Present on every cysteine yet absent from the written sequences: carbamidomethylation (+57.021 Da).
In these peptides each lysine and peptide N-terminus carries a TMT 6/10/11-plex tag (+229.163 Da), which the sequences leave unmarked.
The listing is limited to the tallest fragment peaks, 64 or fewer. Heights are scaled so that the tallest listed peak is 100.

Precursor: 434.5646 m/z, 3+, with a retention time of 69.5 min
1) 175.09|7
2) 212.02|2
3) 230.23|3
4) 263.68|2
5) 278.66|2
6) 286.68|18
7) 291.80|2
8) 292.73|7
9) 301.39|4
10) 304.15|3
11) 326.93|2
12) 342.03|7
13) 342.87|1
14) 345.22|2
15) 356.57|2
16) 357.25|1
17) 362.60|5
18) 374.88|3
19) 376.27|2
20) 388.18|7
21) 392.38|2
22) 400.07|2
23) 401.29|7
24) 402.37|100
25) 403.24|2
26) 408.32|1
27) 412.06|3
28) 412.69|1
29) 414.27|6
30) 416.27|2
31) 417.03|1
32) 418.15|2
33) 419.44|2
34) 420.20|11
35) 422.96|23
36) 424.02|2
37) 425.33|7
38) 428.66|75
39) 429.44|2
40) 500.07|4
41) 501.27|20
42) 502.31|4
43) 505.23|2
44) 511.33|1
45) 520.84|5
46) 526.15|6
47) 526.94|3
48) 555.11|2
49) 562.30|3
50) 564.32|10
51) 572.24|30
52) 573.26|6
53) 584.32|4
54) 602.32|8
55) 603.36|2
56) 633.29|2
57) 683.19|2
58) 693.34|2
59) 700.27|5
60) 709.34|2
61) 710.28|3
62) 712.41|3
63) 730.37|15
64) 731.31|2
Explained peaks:
* 175.09 = y1 +R
* 304.15 = y2 +E
* 572.24 = y4 +HM
* 286.68 = y4++
* 700.27 = y5 +Q
* 401.29 = y6++ +T
* 388.18 = b2 +SA
* 501.27 = b3 +L
* 602.32 = b4 +T
* 730.37 = b5 +Q
* 564.32 = b8++ +HME
* 584.32 = b4-H2O
* 712.41 = b5-H2O
* 428.66 = precursor-H2O+++
* 502.31 = b3 13C
* 573.26 = y4 13C
* 603.36 = b4 13C
* 731.31 = b5 13C
Matches:
1. SALTQHMER [almost certain]
Chemical formula: C51[13C]4H93N16[15N]O17S
Monoisotopic mass: 1300.6761 Da
Precursor mass error: -3.1 ppm
Bonds covered: 6 of 8
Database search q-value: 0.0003
Protein match: Alanine--glyoxylate aminotransferase 2, mitochondrial (Agxt2, Q64565)
Precursor neutral mass: 1300.672 Da

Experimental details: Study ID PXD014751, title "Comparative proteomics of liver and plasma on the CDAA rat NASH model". The sample derives from Rattus norvegicus. Experimental condition: strain: Han Wistar (RjHan:WI); time: 12 weeks on diet; diet: CDAA and CSAA animals mixed in one TMT plex. Digest: trypsin. Instrument: Orbitrap Fusion Lumos (fragmentation by CID). MS2 resolution: low (0.5 m/z tolerance).